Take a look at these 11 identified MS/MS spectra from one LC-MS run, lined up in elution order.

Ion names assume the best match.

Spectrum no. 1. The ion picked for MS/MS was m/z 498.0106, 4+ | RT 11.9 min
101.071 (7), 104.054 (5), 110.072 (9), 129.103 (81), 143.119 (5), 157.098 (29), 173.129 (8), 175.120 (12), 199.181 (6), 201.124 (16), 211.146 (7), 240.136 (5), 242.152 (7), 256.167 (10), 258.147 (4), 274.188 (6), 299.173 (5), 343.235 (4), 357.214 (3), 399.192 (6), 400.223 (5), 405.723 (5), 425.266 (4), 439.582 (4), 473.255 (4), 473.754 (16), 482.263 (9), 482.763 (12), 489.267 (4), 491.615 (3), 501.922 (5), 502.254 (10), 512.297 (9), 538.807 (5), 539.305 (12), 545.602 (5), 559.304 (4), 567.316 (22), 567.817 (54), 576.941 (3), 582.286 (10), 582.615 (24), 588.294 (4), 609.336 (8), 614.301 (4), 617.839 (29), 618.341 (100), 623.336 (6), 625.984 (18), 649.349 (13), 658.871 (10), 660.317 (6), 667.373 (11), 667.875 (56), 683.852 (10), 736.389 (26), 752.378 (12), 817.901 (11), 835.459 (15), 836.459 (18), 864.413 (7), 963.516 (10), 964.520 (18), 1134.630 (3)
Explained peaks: {"y1 +R": 175.120, "y2 +V": 274.188, "y11²⁺": 683.852, "y12²⁺ +H": 752.378, "y12³⁺": 501.922, "y13²⁺ +M": 817.901, "y13³⁺": 545.602, "y14³⁺ +Q": 588.294, "y15³⁺ +L": 625.984, "b5": 623.336, "a2": 199.181, "Q immonium": 101.071, "M immonium": 104.054, "H immonium": 110.072}
Candidates, best first:
#1 ILQMHANHREDIQEVR: 0.90
Theoretical neutral mass: 1988.0010 Da | Precursor neutral mass: 1988.013 Da
Apparently also in the isolation window: GVVTGIQVSHSHIR, charge 3, m/z 497.28; its peaks: b2 157.098, b3 256.167, b4 357.214, y3 425.266, y4 512.297, y6 736.389, y7 835.459, y8 963.516

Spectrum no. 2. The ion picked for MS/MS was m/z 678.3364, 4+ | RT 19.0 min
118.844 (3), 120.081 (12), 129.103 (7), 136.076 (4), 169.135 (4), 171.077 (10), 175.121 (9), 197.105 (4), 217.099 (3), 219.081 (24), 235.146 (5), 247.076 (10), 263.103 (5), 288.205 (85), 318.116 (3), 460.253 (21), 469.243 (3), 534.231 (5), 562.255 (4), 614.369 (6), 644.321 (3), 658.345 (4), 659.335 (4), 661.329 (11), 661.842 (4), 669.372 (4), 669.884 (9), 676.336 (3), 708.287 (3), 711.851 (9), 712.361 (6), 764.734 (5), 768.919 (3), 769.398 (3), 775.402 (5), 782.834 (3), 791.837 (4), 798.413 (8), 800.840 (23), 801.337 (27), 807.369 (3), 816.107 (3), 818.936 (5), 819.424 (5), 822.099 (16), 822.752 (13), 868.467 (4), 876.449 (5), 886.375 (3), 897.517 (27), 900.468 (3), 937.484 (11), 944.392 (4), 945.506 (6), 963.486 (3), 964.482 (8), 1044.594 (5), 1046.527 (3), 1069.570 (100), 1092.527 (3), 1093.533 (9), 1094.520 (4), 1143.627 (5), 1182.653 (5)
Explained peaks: {"y1 +R": 175.121, "y7": 876.449, "y12²⁺": 661.329, "y13²⁺ +T": 711.851, "y15²⁺ +TI": 818.936, "y16²⁺ +V": 868.467, "y21³⁺": 764.734, "y22³⁺ +T": 798.413, "y23³⁺ +A": 822.099, "b2 +DM": 247.076, "b3 +A": 318.116, "a2": 219.081}
Candidates, best first:
#1 DMATGNEQKVTITSSTGLSKDEIER: 0.90
Theoretical neutral mass: 2709.3127 Da | Precursor neutral mass: 2709.316 Da
Apparently also in the isolation window: GRVVGLVTDGDLR, charge 2, m/z 678.89; its peaks: y2 288.205, y4 460.253, y6 676.336, y7 775.402, b9 897.517, y9 945.506, b11 1069.570, b12 1182.653

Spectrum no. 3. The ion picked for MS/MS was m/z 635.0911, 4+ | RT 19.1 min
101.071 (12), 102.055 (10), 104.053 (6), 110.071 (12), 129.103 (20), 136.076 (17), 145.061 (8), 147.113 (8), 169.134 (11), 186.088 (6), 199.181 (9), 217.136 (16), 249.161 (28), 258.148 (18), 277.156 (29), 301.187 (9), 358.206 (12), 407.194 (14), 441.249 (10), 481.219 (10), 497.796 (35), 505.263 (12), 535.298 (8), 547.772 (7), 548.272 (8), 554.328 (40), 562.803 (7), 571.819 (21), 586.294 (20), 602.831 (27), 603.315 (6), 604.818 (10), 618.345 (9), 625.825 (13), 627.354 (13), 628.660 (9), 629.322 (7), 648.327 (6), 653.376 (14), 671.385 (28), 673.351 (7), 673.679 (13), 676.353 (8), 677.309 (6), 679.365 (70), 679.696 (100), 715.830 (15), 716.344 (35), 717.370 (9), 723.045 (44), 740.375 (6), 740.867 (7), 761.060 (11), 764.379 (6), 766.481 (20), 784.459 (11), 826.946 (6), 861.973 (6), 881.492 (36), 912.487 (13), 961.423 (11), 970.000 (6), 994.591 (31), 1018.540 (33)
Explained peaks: {"y1 +K": 147.113, "y3 +PG": 301.187, "y4 +G": 358.206, "y17²⁺": 861.973, "y18²⁺ +T": 912.487, "y19²⁺ +D": 970.000, "y20²⁺ +P": 1018.540, "y20³⁺": 679.365, "y21³⁺ +M": 723.045, "b2 +SG": 145.061, "b3 +I": 258.148, "y1-H2O": 129.103, "b13-NH3²⁺": 676.353, "b14-NH3²⁺": 740.375, "Q immonium": 101.071, "E immonium": 102.055, "M immonium": 104.053, "y20³⁺ M+1": 679.696}
Candidates, best first:
#1 SGIIMPDTAKEKPQEGEVVAVGPGK: 0.90
Theoretical neutral mass: 2536.3207 Da | Precursor neutral mass: 2536.335 Da

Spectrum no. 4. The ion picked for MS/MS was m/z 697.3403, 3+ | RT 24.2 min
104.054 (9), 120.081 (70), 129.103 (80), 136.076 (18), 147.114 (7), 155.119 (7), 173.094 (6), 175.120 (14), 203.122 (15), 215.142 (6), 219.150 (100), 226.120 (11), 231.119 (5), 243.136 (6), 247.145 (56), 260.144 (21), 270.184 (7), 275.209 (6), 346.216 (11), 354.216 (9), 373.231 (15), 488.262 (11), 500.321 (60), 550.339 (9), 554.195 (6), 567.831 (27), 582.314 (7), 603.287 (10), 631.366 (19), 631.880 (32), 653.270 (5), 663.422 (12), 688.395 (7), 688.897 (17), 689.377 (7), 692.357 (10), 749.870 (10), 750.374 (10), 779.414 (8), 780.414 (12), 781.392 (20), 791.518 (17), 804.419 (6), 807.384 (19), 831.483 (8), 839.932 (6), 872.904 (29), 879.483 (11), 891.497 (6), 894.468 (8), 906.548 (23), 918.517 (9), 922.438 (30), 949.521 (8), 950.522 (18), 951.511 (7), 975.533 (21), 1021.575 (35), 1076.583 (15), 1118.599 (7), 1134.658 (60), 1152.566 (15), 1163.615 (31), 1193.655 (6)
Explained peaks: {"y1 +K": 147.114, "y2 +K": 275.209, "y4 +PQ": 500.321, "y5 +M": 631.366, "y7 +SI": 831.483, "y8 +S": 918.517, "y9 +G": 975.533, "y10 +T": 1076.583, "y11 +S": 1163.615, "y11²⁺": 582.314, "y13²⁺ +GY": 692.357, "y14²⁺ +D": 749.870, "y15²⁺ +D": 807.384, "y16²⁺ +M": 872.904, "y17²⁺ +V": 922.438, "b2 +FV": 247.145, "b3 +V": 346.216, "y1-H2O": 129.103, "a2": 219.150, "int VM-CO": 203.122, "int PQ": 226.120, "int VM": 231.119, "int PQK": 354.216, "M immonium": 104.054, "F immonium": 120.081, "Y immonium": 136.076, "y14²⁺ M+1": 750.374}
Candidates, best first:
#1 FVVMDDGYSTGSSIMPQKK: 0.99
Theoretical neutral mass: 2088.9860 Da | Precursor neutral mass: 2088.999 Da
Apparently also in the isolation window: MKLDDKLYLVR, charge 2, m/z 697.40; its peaks: y1 175.120, b2 260.144, b3 373.231, y4 550.339, b5 603.287, y5 663.422, y6 791.518, y7 906.548, y8 1021.575, y9 1134.658

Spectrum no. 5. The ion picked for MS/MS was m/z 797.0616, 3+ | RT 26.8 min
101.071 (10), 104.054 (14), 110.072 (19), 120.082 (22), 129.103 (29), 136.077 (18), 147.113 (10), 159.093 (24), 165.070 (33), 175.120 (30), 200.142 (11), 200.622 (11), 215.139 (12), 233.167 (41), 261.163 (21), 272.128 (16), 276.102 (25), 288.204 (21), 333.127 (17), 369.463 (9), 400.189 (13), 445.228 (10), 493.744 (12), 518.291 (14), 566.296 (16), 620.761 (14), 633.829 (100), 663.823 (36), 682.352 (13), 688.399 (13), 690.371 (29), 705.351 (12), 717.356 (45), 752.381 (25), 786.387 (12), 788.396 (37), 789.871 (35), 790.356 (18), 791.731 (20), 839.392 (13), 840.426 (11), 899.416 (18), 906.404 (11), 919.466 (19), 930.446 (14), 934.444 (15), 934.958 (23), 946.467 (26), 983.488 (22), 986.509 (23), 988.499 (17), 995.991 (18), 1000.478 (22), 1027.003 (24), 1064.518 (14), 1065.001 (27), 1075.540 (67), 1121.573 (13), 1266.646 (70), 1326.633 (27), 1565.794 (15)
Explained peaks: {"y1 +K": 147.113, "y5": 518.291, "y7 +GI": 688.399, "y13": 1266.646, "y13²⁺": 633.829, "y14²⁺ +L": 690.371, "y15 +W": 1565.794, "y21²⁺": 1121.573, "b2 +M[+15.9949]Q": 276.102, "b3 +G": 333.127, "y1-H2O": 129.103, "Q immonium": 101.071, "M immonium": 104.054, "H immonium": 110.072, "Y immonium": 136.077, "W immonium": 159.093}
Candidates, best first:
#1 M[+15.9949]QGYNTLWLPGTDHAGIATQAK: 0.90
Theoretical neutral mass: 2388.1532 Da | Precursor neutral mass: 2388.163 Da

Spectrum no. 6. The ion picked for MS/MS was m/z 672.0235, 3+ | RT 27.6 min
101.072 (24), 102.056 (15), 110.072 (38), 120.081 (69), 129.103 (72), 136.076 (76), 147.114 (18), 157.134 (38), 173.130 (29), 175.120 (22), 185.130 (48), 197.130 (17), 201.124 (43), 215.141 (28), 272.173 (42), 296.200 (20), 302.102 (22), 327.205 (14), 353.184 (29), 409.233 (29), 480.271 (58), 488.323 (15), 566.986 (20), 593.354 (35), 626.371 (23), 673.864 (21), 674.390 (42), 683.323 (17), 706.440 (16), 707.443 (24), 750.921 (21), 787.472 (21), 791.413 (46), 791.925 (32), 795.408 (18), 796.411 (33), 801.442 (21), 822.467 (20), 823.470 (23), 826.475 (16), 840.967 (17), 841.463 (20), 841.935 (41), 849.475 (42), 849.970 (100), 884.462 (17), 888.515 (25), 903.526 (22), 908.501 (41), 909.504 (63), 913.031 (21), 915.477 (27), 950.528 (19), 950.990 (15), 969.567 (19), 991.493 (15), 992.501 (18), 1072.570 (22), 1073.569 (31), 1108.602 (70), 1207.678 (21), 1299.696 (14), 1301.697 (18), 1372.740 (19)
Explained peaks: {"y1 +K": 147.114, "y5": 488.323, "y7 +AD": 674.390, "y8 +I": 787.472, "y9 +T": 888.515, "y11 +GY": 1108.602, "y12 +V": 1207.678, "y16²⁺": 791.413, "y17²⁺ +T": 841.935, "y18²⁺ +F": 915.477, "y19²⁺ +A": 950.990, "b2 +LA": 185.130, "y1-H2O": 129.103, "a2": 157.134, "E immonium": 102.056, "F immonium": 120.081, "Y immonium": 136.076}
Candidates, best first:
#1 LAFTGSTEVGYTIADAAAKK: 0.99
Theoretical neutral mass: 2013.0419 Da | Precursor neutral mass: 2013.049 Da

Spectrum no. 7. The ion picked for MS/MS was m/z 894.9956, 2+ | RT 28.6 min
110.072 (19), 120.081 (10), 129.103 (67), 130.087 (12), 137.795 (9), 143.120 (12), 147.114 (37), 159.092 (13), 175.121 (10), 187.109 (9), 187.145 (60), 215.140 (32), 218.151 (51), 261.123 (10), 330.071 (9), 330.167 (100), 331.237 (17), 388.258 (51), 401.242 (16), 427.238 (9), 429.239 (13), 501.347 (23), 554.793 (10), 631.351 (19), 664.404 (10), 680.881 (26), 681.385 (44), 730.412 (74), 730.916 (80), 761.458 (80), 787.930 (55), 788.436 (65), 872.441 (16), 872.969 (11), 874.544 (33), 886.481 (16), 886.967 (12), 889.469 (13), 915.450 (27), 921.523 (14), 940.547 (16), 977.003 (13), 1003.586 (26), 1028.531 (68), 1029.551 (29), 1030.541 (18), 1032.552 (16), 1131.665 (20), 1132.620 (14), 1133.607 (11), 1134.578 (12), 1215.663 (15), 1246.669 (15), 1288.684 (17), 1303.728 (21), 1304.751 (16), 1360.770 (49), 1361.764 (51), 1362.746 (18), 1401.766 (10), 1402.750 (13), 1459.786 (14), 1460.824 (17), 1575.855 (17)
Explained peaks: {"y1 +K": 147.114, "y2 +A": 218.151, "y3 +L": 331.237, "y4 +G": 388.258, "y5 +L": 501.347, "y6 +Y": 664.404, "y7 +P": 761.458, "y8 +L": 874.544, "y9 +E": 1003.586, "y12 +GDK": 1303.728, "y13 +G": 1360.770, "y13²⁺": 680.881, "y14²⁺ +V": 730.412, "y15²⁺ +D": 787.930, "b2 +TL": 215.140, "b3 +D": 330.167, "b4 +V": 429.239, "b9": 915.450, "b10 +L": 1028.531, "y1-H2O": 129.103, "y1-NH3": 130.087, "a2": 187.145, "a4": 401.242, "prec-NH3²⁺": 886.481, "int PY": 261.123, "y14²⁺ M+1": 730.916, "y15²⁺ M+1": 788.436, "y13 M+1": 1361.764}
Candidates, best first:
#1 TLDVGGDKELPYLGLAK: 0.99
Theoretical neutral mass: 1787.9669 Da | Precursor neutral mass: 1787.977 Da

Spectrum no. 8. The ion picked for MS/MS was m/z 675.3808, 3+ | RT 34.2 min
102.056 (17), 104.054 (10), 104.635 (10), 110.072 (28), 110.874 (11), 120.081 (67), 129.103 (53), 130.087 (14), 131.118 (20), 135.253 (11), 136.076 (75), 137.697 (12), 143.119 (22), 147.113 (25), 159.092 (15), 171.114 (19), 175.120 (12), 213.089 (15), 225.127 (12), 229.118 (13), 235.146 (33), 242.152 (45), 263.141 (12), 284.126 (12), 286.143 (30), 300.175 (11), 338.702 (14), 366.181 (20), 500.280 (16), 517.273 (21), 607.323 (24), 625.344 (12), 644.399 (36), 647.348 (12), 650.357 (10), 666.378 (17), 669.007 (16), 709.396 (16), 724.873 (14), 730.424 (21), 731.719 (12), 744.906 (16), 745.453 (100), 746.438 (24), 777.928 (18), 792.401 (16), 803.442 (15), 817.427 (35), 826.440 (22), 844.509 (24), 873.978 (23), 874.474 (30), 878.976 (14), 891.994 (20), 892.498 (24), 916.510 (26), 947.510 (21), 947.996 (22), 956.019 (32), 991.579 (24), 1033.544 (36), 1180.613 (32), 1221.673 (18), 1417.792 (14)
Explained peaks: {"y1 +K": 147.113, "y6": 644.399, "y7 +T": 745.453, "y8 +V": 844.509, "y9 +F": 991.579, "y11 +TE": 1221.673, "y13 +PV": 1417.792, "y13²⁺": 709.396, "y14²⁺ +H": 777.928, "y16²⁺ +VE": 891.994, "y17²⁺ +Q": 956.019, "b2 +IQ": 242.152, "b5 +VEH": 607.323, "b7 +PV": 803.442, "b9 +TE": 1033.544, "b9²⁺": 517.273, "b10 +F": 1180.613, "y1-H2O": 129.103, "y1-NH3": 130.087, "y17-NH3²⁺": 947.510, "b2-NH3": 225.127, "int GL-CO": 143.119, "int GL": 171.114, "int VE": 229.118, "int GLD": 286.143, "int VEH": 366.181, "E immonium": 102.056, "H immonium": 110.072, "F immonium": 120.081, "y16²⁺ M+1": 892.498}
Candidates, best first:
#1 IQVEHPVTEFVTGLDLVK: 0.99
Theoretical neutral mass: 2023.0990 Da | Precursor neutral mass: 2023.121 Da

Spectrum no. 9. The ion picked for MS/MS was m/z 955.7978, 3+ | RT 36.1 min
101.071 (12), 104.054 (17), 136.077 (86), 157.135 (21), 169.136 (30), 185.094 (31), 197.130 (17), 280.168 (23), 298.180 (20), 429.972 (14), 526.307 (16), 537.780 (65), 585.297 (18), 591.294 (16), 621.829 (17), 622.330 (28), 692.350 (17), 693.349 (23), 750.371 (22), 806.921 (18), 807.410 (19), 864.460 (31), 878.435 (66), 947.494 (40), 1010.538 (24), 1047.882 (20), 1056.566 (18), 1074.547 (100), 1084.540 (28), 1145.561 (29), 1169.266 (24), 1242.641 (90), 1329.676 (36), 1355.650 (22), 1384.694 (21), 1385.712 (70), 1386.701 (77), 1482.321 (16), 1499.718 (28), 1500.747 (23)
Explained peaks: {"y5": 591.294, "y6 +T": 692.350, "y7 +W": 878.435, "y9 +PV": 1074.547, "y9²⁺": 537.780, "y11 +PA": 1242.641, "y11²⁺": 621.829, "y12 +S": 1329.676, "b6": 585.297, "b12": 1084.540, "b15-H2O": 1355.650, "a2": 157.135, "int PV-CO": 169.136, "int SP": 185.094, "int PV": 197.130, "M immonium": 104.054, "Y immonium": 136.077}
Candidates, best first:
#1 ALDGDLGLNTGGMGTYSPAPVWTSEVEK: 0.90
Theoretical neutral mass: 2864.3538 Da | Precursor neutral mass: 2864.372 Da

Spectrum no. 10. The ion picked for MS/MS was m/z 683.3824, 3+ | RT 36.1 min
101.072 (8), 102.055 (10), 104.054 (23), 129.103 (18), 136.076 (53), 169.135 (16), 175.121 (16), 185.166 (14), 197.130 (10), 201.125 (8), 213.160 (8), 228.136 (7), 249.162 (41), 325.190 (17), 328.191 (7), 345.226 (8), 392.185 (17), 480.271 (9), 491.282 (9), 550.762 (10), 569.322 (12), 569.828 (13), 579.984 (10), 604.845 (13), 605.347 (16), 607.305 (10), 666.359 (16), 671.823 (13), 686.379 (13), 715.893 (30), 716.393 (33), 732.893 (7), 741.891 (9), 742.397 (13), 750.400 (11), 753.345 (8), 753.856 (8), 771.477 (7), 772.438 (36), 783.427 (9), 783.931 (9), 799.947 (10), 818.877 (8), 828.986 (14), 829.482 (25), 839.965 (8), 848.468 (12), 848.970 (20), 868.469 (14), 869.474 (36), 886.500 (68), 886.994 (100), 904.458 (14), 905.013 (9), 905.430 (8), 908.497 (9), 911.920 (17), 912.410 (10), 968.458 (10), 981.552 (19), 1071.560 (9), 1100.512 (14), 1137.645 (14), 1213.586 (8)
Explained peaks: {"y1 +R": 175.121, "y11²⁺": 666.359, "y12²⁺ +V": 715.893, "y13²⁺ +I": 772.438, "y14²⁺ +L": 828.986, "y15²⁺ +D": 886.500, "b3 +YID": 392.185, "b15²⁺": 886.994, "a2": 249.162, "E immonium": 102.055, "Y immonium": 136.076, "y12²⁺ M+1": 716.393, "y14²⁺ M+1": 829.482}
Candidates, best first:
#1 YIDLIVNPEVRDVFVTR: 0.90
Theoretical neutral mass: 2047.1102 Da | Precursor neutral mass: 2047.125 Da
Apparently also in the isolation window: VIDFGGWEMPVQYAGVIEEHKAVR, charge 4, m/z 683.35; its peaks: b2 213.160, b3 328.191, y3 345.226, y7 868.469, y8 981.552, y10 1137.645

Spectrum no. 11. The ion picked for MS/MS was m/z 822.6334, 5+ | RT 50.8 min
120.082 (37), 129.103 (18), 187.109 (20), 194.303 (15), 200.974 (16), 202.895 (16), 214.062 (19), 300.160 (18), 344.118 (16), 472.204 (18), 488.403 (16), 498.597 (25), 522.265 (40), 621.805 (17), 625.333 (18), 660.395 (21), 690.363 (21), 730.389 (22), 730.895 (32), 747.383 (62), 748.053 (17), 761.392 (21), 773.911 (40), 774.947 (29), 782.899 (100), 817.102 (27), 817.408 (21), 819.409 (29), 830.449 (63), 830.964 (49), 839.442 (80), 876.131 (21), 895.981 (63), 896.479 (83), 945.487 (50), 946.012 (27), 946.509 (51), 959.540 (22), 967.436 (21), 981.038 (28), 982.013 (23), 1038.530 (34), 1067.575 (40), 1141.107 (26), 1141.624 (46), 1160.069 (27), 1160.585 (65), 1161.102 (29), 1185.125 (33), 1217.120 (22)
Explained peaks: {"y14²⁺": 730.389, "y15²⁺ +S": 773.911, "y16²⁺ +L": 830.449, "y18²⁺ +VM": 945.487, "y19²⁺ +A": 981.038, "y20²⁺ +D": 1038.530, "b13²⁺": 690.363, "b14²⁺ +N": 747.383, "b14³⁺": 498.597, "b15²⁺ +A": 782.899, "b15³⁺": 522.265, "b16²⁺ +I": 839.442, "b17²⁺ +L": 895.981, "b19²⁺ +DG": 982.013, "b23²⁺": 1160.069, "b24³⁺ +M": 817.408, "b24-NH3²⁺": 1217.120, "F immonium": 120.082, "y14²⁺ M+1": 730.895, "b17²⁺ M+1": 896.479}
Candidates, best first:
#1 QPRPTRAEASDVANAILDGADAVMLSGETAAGRFPVEAVR: 0.90
Theoretical neutral mass: 4108.0760 Da | Precursor neutral mass: 4108.131 Da

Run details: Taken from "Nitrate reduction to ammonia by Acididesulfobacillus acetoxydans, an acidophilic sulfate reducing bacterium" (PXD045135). The biological material was derived from Acididesulfobacillus acetoxydans. The sample: strain: DSM 29876; material: cells; medium: anoxic basal medium with glycerol and yeast extract; time: mid-exponential phase; treatment: nitrate as electron acceptor (20 mM nitrate). The enzyme used for digestion was trypsin. The peptide ions were fragmented by HCD; the mass spectrometer was Orbitrap Exploris 480.